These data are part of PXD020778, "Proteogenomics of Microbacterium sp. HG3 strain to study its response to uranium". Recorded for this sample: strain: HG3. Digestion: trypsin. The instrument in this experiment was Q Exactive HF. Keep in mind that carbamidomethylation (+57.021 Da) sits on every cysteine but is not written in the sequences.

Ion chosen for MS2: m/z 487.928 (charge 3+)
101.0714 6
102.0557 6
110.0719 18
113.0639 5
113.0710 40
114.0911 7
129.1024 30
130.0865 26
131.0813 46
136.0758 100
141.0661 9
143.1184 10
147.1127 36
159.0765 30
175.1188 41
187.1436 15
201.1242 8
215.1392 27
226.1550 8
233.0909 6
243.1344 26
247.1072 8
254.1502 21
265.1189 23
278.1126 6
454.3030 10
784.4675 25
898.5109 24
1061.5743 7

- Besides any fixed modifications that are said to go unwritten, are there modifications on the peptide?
  The answer is no.

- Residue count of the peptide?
  Peptide length = 13 residues.

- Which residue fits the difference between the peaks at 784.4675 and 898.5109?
  Between the peaks lies a gap of 114.0434, matching asparagine (N), for which the residue mass is 114.0429.

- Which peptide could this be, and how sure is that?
  GTLEYNSSRPPIK [99%]

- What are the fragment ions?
  136.0758 Imm-Y | 131.0813 a2 | 147.1127 y1 | 129.1024 y1-H2O | 159.0765 b2 | 215.1392 internal TL | 243.1344 internal LE | 130.0865 y1-NH3 | 784.4675 y7 | 898.5109 y8 | 254.1502 b3-H2O | 187.1436 internal TL-CO | 454.3030 y4 | 141.0661 b2-H2O | 1061.5743 y9 | 102.0557 Imm-E | 278.1126 internal YN

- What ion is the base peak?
  The signal at m/z 136.0758 corresponds to Imm-Y, namely the immonium ion of tyrosine.